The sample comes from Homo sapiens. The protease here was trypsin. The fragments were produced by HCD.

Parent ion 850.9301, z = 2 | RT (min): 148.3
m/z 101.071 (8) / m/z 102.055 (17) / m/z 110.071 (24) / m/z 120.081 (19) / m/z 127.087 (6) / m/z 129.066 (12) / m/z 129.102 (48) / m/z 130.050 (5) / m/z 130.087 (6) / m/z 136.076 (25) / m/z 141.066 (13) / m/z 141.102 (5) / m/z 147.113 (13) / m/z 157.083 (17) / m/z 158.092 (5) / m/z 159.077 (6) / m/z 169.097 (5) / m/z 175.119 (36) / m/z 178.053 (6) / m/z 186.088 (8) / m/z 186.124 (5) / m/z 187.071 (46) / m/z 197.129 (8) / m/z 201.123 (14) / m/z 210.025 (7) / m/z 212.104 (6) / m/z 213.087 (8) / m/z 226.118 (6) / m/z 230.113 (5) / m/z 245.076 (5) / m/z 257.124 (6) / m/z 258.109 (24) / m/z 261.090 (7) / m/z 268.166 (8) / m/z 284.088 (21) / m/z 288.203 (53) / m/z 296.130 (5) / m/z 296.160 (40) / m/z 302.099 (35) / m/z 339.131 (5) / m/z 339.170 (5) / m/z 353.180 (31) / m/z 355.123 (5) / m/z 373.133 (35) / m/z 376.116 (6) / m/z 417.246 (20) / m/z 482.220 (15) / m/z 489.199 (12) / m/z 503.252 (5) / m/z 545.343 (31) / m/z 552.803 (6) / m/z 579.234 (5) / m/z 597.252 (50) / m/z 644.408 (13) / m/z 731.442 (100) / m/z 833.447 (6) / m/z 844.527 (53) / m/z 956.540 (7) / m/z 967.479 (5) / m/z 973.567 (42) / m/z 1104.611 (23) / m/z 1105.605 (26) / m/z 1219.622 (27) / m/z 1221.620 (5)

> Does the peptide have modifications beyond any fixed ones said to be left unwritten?
Yes, cyclisation to pyroglutamate on the N-terminus.

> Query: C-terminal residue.
R (arginine).

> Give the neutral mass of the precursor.
The value is 1699.846 Da, the product of (m/z − 1.00728) and 2.

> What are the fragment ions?
y_1 +R at 175.119, y_2 +L at 288.203, y_3 +E at 417.246, y_4 +K at 545.343, y_5 +V at 644.408, y_6 +S at 731.442, y_7 +I at 844.527, y_8 +E at 973.567, y_9 +M at 1104.611, y_9 2+ at 552.803, y_10 +D at 1219.622, b_3 +(-17.03)-QLA at 296.160, b_4 +G at 353.180, b_5 +E at 482.220, b_6 +D at 597.252, y_1-NH3 at 158.092, y_8-NH3 at 956.540, b_6-H2O at 579.234, a_2 at 197.129, a_3 at 268.166, AG internal at 129.066, GE-CO internal at 159.077, GE internal at 187.071, IS internal at 201.123, ED internal at 245.076, AGE internal at 258.109, ME internal at 261.090, GED-H2O internal at 284.088, GED internal at 302.099, AGED internal at 373.133, EDM internal at 376.116, DMEI internal at 489.199, imm. Q at 101.071, imm. E at 102.055, y_9 M+1 at 1105.605

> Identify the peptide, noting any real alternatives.
(-17.03)-QLAGEDMEISVKELR
Confidence: very high, 99%
Could also be: nothing close

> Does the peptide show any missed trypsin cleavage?
The number of missed sites is 1: after K12.

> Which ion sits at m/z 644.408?
At m/z 644.408: y_5, corresponding to the last 5 residues (VKELR), charge 1+.

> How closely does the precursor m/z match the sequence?
Error in ppm: +0.3 (calculated m/z 850.9298).